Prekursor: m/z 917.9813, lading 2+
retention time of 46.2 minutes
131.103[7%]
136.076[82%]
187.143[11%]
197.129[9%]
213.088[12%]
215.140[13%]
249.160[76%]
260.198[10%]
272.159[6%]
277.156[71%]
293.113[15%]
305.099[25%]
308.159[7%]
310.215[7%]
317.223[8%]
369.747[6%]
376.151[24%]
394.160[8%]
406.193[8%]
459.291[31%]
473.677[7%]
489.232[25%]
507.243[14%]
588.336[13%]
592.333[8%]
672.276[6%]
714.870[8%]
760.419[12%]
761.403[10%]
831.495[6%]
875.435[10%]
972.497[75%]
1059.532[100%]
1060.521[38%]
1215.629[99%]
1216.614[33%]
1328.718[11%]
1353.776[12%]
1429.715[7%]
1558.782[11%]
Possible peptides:
1) LYETLGVSPDATEAQLK (confident)
Molecular formula: C81H131N19O29
Monoisotopic mass: 1833.9360 Da
Error: +6.6 ppm
Explained intensity: 79%
Organism: Sordaria macrospora
Labelled peaks: Y immonium 136.08, internal TL-CO 187.14, internal TL-H2O 197.13, internal PD 213.09, internal TL 215.14, a(2) 249.16, y(2) 260.20, internal TLG 272.16, b(2) 277.16, internal YE 293.11, internal YET-H2O 376.15, internal YET 394.16, b(3) 406.19, y(4) 459.29, b(4)-H2O 489.23, b(4) 507.24, y(5) 588.34, y(7) 760.42, y(8) 875.44, y(9) 972.50, y(10) 1059.53, y(12) 1215.63, y(13) 1328.72, y(15) 1558.78

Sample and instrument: Origin (species): Sordaria macrospora. The sample: genotype: wild type; medium: SWG medium. Protease: trypsin. How were the spectra acquired? On Q Exactive HF, using HCD.